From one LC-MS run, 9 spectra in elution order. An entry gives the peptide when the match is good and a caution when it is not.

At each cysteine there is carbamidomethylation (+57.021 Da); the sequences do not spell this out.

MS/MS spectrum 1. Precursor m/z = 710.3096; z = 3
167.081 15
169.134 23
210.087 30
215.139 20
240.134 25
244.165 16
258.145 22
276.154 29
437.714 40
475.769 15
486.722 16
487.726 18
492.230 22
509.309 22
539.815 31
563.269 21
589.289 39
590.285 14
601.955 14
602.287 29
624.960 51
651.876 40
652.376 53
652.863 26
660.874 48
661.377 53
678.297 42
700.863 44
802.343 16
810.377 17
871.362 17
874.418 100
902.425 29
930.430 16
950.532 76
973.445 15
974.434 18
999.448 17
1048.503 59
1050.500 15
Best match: ASS(+79.97)PSGKMDGEKPVDASEEK 65%; AS(+79.97)SPSGKMDGEKPVDASEEK 20%
Protein: Threonine--tRNA ligase 1, cytoplasmic (Tars1, Q9D0R2)
Position in protein: 6-25
Precursor neutral mass: 2127.907 Da
Peak labels under the best match: 258.145 = y2-H2O+; 276.154 = y2+; 437.714 = y8++; 492.230 = y4+; 563.269 = y5+; 601.955 = y17+++; 602.287 = y17+++ 13C; 678.297 = y6+; 810.377 = y15++; 874.418 = y8+; 902.425 = y17++

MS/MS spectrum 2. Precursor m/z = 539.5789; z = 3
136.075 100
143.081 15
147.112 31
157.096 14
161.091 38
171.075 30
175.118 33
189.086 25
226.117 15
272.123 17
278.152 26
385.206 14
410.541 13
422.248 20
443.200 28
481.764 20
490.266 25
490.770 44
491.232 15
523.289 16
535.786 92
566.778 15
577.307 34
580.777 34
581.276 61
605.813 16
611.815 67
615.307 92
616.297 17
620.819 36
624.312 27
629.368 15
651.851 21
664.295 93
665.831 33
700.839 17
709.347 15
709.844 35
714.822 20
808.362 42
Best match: TSTPVRS(+79.97)PGGSTMMK 95%
PTMs: phosphorylation on S7
Precursor mass error: +3.1 ppm
Protein: Paralemmin-1 (Palm, Q9Z0P4)
Position in protein: 151-165
Precursor neutral mass: 1615.715 Da
Peak labels: 147.112 = y1+; 161.091 = a2+; 171.075 = b2-H2O+; 189.086 = b2+; 272.123 = b3-H2O+; 278.152 = y2+; 385.206 = int. STPV; 443.200 = y12+++; 566.778 = y11-H3PO4++; 615.307 = y12-H3PO4++; 664.295 = y12++; 665.831 = y13-H3PO4++; 709.347 = y14-H3PO4++; 714.822 = y13++; 808.362 = y8+

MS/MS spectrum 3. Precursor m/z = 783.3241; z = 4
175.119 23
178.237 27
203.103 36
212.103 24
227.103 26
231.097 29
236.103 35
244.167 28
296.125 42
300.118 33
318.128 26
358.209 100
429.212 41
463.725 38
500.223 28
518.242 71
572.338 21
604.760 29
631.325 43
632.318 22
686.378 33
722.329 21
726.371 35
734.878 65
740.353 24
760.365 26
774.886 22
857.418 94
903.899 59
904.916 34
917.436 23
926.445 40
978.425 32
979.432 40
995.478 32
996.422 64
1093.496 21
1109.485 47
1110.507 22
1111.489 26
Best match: T(+79.97)PDGGHSSQEIKSETSSNPSS(+79.97)PEICPNK 35%; TPDGGHSSQEIKSETSS(+79.97)NPSS(+79.97)PEICPNK 15%; TPDGGHSSQEIKSETS(+79.97)SNPSS(+79.97)PEICPNK 15%; TPDGGHSSQEIKS(+79.97)ETSSNPSS(+79.97)PEICPNK 10%; none of these 25%
Precursor neutral mass: 3129.267 Da
Peak labels under the best match: 296.125 = b3-H3PO4+; 300.118 = int. SET-H2O; 318.128 = int. SET; 358.209 = y3+; 429.212 = y7++; 463.725 = y8-H3PO4++; 518.242 = y4+; 604.760 = y10++; 631.325 = y5+; 760.365 = y6+; 857.418 = y7+; 926.445 = y8-H3PO4+; 1110.507 = y10-H3PO4+

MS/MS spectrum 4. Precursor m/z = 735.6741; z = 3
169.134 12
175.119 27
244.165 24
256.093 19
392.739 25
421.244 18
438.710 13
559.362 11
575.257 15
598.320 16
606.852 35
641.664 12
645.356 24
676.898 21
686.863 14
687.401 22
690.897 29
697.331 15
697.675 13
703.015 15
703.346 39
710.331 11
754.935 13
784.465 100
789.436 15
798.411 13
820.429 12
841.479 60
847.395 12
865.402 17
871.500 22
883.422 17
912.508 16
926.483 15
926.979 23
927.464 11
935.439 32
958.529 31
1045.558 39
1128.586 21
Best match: DAS(+79.97)PGRGSHSQSSSPGALTLGR 85%; none of these 15%
PTMs: phosphorylation on S3
Precursor mass error: +1.5 ppm
Protein: Synapsin-1 (Syn1, O88935)
Position in protein: 425-446
Precursor neutral mass: 2204.000 Da
Peak labels: 175.119 = y1+; 256.093 = b3-H3PO4+; 392.739 = y8++; 559.362 = y5+; 575.257 = b12-H3PO4++; 697.331 = y21+++; 703.015 = precursor-H3PO4+++; 710.331 = b8-H3PO4+; 784.465 = y8+; 847.395 = b9-H3PO4+; 871.500 = y9+; 926.483 = y19++; 926.979 = y19++ 13C; 958.529 = y10+; 1045.558 = y11+

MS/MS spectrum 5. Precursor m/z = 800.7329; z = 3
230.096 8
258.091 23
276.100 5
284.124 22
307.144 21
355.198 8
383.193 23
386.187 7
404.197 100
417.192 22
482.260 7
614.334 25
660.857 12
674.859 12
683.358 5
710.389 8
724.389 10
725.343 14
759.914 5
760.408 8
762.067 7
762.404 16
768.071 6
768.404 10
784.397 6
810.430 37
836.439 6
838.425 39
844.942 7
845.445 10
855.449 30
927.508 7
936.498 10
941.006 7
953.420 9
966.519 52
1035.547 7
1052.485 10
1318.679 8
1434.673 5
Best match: MERPGPGIKPGEVVATS(+79.97)PLPCK 98%
PTMs: phosphorylation on S17
Precursor mass error: +1.1 ppm
Protein: Inositol-3-phosphate synthase 1 (Isyna1, Q9JHU9)
Position in protein: 508-529
Precursor neutral mass: 2399.177 Da
Peak labels: 230.096 = int. PC-CO; 258.091 = int. PC; 284.124 = int. PGE; 307.144 = y2+; 383.193 = int. PGEV; 386.187 = y3-H2O+; 404.197 = y3+; 417.192 = b3+; 482.260 = int. PGEVV; 614.334 = y5+; 674.859 = b13++; 683.358 = y6-H3PO4+; 724.389 = b14++; 725.343 = b7+; 759.914 = b15++; 768.071 = precursor-H3PO4+++; 768.404 = precursor-H3PO4+++ 13C; 784.397 = y7-H3PO4+; 810.430 = b16++; 838.425 = b8+; 844.942 = b17-H3PO4++; 845.445 = b17-H3PO4++ 13C; 953.420 = y8+; 966.519 = b9+; 1052.485 = y9+; 1434.673 = y13+

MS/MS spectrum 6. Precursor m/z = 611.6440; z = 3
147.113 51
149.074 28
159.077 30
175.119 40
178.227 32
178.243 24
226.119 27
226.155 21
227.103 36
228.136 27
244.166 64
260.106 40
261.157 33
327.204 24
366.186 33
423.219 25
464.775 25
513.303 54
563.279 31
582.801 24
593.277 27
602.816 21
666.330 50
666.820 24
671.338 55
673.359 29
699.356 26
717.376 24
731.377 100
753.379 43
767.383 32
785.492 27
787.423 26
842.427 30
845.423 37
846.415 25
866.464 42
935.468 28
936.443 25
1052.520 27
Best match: AVGNIFENIDQESLQR 55%; MQLKPM(+15.99)EINPEMLNK selected as M+1 25%; none of these 20%
Precursor neutral mass: 1831.910 Da
Peak labels under the best match: 175.119 = y1+; 228.136 = b3+; 731.377 = b7+; 845.423 = b8+

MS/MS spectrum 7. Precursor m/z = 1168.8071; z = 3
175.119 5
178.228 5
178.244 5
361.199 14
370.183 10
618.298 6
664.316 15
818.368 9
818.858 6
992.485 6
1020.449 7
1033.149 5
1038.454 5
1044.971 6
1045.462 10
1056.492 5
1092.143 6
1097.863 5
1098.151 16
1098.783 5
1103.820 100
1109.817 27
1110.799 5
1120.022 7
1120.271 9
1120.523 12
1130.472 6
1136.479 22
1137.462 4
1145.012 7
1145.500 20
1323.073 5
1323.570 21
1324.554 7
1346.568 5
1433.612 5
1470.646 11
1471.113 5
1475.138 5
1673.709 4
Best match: S(+79.97)GSRPQS(+79.97)PSGDAESRGDAAVYCYQAEAGEWR 50%; SGS(+79.97)RPQS(+79.97)PSGDAESRGDAAVYCYQAEAGEWR 30%; none of these 20%
Precursor neutral mass: 3503.399 Da
Peak labels under the best match: 175.119 = y1+; 361.199 = y2+; 370.183 = b4-H3PO4+; 618.298 = y5+; 818.368 = y7+; 1044.971 = y18++; 1136.479 = y20-NH3++; 1145.012 = y20++; 1323.073 = y24++; 1673.709 = y14+

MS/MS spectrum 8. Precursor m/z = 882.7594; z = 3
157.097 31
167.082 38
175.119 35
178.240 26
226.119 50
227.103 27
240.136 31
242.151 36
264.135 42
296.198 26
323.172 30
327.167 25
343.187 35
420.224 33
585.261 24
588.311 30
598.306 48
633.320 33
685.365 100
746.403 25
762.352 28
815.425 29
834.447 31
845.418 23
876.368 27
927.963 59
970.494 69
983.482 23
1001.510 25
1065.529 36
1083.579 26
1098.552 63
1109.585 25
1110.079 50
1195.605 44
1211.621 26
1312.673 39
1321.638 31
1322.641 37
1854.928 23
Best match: GGGASSPAPVVFTVGS(+79.97)PPSGATPPQSTR 75%; GGGASSPAPVVFT(+79.97)VGSPPSGATPPQSTR 10%; none of these 15%
Protein: Serine/threonine-protein kinase ULK1 (Ulk1, O70405)
Position in protein: 742-769
Precursor neutral mass: 2645.256 Da
Peak labels under the best match: 175.119 = y1+; 296.198 = int. PVV; 323.172 = int. PPQ; 327.167 = int. GATP; 343.187 = y6++; 420.224 = y8-H2O++; 585.261 = b8+; 588.311 = y5+; 598.306 = y12++; 685.365 = y6+; 983.482 = y10-H2O+; 1001.510 = y10+; 1098.552 = y11+; 1110.079 = y23-H3PO4++; 1195.605 = y12+; 1321.638 = y14-H3PO4+; 1322.641 = y14-H3PO4+ 13C

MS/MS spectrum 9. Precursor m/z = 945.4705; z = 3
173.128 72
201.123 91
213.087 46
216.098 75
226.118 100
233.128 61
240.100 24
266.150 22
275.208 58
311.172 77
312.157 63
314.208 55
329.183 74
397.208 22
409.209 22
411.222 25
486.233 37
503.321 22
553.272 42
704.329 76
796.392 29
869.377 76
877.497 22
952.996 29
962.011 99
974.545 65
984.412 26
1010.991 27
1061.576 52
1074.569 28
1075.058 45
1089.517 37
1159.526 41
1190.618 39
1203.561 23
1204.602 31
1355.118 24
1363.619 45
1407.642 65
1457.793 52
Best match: QSLPYPQPGLES(+79.97)PGIESPTSSVLDKK 90%
PTMs: phosphorylation on S12
Precursor mass error: +3.9 ppm
Protein: Volume-regulated anion channel subunit LRRC8B (Lrrc8b, Q5DU41)
Position in protein: 204-229
Precursor neutral mass: 2833.390 Da
Peak labels: 173.128 = int. SL-CO; 201.123 = int. SL; 216.098 = b2+; 226.118 = int. PQ; 275.208 = y2+; 311.172 = b3-H2O+; 312.157 = b3-NH3+; 329.183 = b3+; 397.208 = int. PGLE; 409.209 = b4-NH3+; 486.233 = int. PYPQ; 503.321 = y4+; 796.392 = b7-H2O+; 877.497 = y8+; 962.011 = y19-H3PO4++; 974.545 = y9+; 1010.991 = y19++; 1061.576 = y10+; 1074.569 = y21-H3PO4++; 1190.618 = y11+; 1204.602 = y23-H3PO4++; 1457.793 = y14+

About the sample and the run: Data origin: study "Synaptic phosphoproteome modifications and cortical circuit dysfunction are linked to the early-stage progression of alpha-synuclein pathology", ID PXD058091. Source species: Mus musculus. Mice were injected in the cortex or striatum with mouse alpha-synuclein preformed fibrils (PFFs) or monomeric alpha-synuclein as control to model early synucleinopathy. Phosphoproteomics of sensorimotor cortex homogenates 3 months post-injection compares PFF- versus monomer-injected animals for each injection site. Sample details: strain: C57; material: sensorimotor cortex homogenate; treatment: monomeric alpha-synuclein (control); time: 3 months post-injection; extract: phosphopeptide enrichment (PolyMAC). The proteins had been digested by trypsin. The mass spectrometer used was Orbitrap Fusion Lumos, with HCD as the fragmentation method.